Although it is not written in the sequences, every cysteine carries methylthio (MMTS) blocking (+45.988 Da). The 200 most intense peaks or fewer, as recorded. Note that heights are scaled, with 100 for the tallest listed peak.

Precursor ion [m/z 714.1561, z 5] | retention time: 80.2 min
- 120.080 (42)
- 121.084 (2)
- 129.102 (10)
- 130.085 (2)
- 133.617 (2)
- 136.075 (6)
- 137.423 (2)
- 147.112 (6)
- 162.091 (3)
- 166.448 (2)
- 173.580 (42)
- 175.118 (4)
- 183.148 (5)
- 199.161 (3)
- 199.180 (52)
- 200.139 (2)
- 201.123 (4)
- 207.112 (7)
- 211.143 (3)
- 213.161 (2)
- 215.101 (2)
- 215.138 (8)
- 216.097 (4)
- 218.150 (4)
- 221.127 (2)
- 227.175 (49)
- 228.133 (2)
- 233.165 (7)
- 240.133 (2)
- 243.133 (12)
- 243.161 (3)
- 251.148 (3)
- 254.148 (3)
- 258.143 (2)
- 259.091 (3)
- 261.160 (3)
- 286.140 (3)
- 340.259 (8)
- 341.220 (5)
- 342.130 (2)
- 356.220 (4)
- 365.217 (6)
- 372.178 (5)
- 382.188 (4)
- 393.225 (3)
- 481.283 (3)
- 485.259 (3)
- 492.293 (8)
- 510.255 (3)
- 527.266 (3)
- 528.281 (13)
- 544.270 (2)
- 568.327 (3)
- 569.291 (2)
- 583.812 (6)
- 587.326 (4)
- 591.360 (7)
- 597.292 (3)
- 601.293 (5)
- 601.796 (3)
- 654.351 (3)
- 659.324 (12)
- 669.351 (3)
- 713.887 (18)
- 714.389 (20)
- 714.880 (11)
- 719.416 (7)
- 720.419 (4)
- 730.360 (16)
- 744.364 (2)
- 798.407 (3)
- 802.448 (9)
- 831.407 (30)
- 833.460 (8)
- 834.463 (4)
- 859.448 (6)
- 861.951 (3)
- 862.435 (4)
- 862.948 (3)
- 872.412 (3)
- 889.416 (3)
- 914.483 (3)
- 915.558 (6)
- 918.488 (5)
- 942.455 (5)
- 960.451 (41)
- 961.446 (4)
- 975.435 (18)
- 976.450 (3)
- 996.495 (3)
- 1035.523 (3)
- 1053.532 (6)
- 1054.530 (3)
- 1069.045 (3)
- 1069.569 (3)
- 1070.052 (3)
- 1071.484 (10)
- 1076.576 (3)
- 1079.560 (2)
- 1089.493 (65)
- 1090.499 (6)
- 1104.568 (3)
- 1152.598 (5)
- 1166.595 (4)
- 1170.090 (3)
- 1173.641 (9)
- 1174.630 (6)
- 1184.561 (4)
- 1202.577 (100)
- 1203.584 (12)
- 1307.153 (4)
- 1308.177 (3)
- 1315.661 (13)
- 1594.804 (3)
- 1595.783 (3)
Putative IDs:
1. FSQMLHPIFEEASDVIKEEYPDKNQVVFAR | 0.99
Monoisotopic mass: 3565.7552 Da; Mass error: -3.1 ppm; Intensity explained: 15%; Cleavages seen: 16 of 29; From protein: Endoplasmic reticulum resident protein 44 (Erp44, Q9D1Q6); Protein positions: 60-89; Species: Mus musculus; Neutral mass: 3565.744 Da
What each peak is:
F immonium: 120.080
F immonium M+1: 121.084
Y immonium: 136.075
y1: 175.118
a2: 207.112
y3: 393.225
y8²⁺: 481.283
y4: 492.293
y10²⁺: 587.326
y5: 591.360
y6: 719.416
y6 M+1: 720.419
b6: 744.364
y7: 833.460
y7 M+1: 834.463
y14²⁺: 861.951
y15²⁺: 918.488
y18²⁺: 1069.045
y9: 1076.576
y19²⁺: 1104.568
y10: 1173.641
y22²⁺: 1307.153
y13: 1594.804
Probably co-isolated: ILLEETAMYFAK, charge 2, m/z 714.87; its peaks: y1 147.112, y2 218.150, b2 227.175, b3 340.259, y3 365.217, y4 528.281, y5 659.324, y6 730.360, y7 831.407, y8 960.451, y9 1089.493, y10 1202.577, y11 1315.661

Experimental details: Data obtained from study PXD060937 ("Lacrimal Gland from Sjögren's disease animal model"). Material from Mus musculus was analysed. The study compares the lacrimal gland proteome of a mouse model of Sjögren's disease and aqueous-deficient dry eye with wild-type control mice. Lacrimal glands from 38-week-old male NOD-derived NOR/LtJ mice and age- and sex-matched BALB/c controls were analysed by label-free quantitative proteomics. Sample details: material: lacrimal gland; strain: BALB/c; health: healthy control; time: 38 weeks of age; extract: urea lysate, S-Trap tryptic digest. Enzyme used for proteolysis: trypsin. The mass spectrometer used was Orbitrap Fusion ETD, with HCD as the fragmentation method.